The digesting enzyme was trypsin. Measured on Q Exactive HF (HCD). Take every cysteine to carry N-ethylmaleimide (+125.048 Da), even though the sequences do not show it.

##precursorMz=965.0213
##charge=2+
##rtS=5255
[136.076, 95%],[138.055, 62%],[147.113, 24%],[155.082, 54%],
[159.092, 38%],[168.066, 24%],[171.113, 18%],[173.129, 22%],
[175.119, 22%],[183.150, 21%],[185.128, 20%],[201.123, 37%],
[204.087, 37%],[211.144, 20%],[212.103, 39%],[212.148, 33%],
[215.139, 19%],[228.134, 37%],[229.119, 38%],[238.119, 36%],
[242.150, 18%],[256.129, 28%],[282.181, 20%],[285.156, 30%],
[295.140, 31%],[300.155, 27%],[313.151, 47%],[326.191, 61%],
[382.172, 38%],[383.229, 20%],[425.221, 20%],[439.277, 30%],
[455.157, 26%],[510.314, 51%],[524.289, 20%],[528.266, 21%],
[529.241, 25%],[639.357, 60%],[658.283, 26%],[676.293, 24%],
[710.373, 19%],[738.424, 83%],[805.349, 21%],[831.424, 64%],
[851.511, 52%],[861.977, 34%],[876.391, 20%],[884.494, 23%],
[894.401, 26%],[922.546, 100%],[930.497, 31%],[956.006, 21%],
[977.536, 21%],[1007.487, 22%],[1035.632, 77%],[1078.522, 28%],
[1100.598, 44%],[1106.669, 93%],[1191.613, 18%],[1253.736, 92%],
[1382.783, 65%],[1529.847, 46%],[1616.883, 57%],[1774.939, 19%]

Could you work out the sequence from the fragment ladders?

The precursor's neutral mass is 1928.028 Da, given m/z 965.0213 and charge 2+.

y ladder, starting at 19.018 for water plus a proton, read from the C-terminus:
y? 212.148: +193.130 = residues left unassigned
y? 326.191: +114.043 = N
y? 439.277: +113.086 = L/I
y? 510.314: +71.037 = A
y? 639.357: +129.043 = E
y? 738.424: +99.067 = V
y? 851.511: +113.087 = L/I
y? 922.546: +71.035 = A
y? 1035.632: +113.086 = L/I
y? 1106.669: +71.037 = A
y? 1253.736: +147.067 = F
y? 1382.783: +129.047 = E
y? 1529.847: +147.064 = F
y? 1616.883: +87.036 = S
y? 1774.939: +158.056 = possibly A + S, or G + T (order not shown)
Going from the last y ion to the whole peptide (MH+): 154.10 = residues left unassigned

The b ions, taken from the N-terminus, build up from a proton (1.007):
b2 155.082: +154.075 = possibly G + P (order not shown)
b3 212.103: +57.021 = G
b4 313.151: +101.048 = T
b? 676.293: +363.142 = residues left unassigned
b? 894.401: +218.108 = possibly A + F (order not shown)
b? 1007.487: +113.086 = L/I
b? 1078.522: +71.035 = A
b? 1191.613: +113.091 = L/I

The steps fix {154.075}GTSFEFALALVEALN{193.130}, where a mass stands for residues that they leave open. Each L may be isoleucine.

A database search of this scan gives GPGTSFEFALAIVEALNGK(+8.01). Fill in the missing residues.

154.075 Da is GP, whose residues add up to 154.074.
193.130 Da is GK(+8.01), whose residues add up to 193.131.
Whole peptide: calculated 1928.013 Da, measured 1928.028.

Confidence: 0.90
Ions assigned: 922.55 = y9, 1106.67 = y11, 1253.74 = y12, 738.42 = y7, 1035.63 = y10, 1382.78 = y13, 326.19 = y3, 639.36 = y6, 1616.88 = y15, 155.08 = b2, 851.51 = y8, 510.31 = y5, 313.15 = b4, 1529.85 = y14, 212.10 = b3, 229.12 = internal VE, 382.17 = b5-H2O, 228.13 = internal LN, 201.12 = internal VE-CO, 238.12 = internal PGT-H2O, 212.15 = y2, 295.14 = b4-H2O, 439.28 = y4, 285.16 = a4, 256.13 = internal PGT, 1078.52 = b11, 300.16 = internal VEA, 894.40 = b9, 658.28 = b7-H2O, 529.24 = b6-H2O, 676.29 = b7, 1007.49 = b10, 956.01 = precursor-H2O^2, 805.35 = b8-H2O, 185.13 = internal AL, 876.39 = b9-H2O, 1774.94 = y17, 1191.61 = b12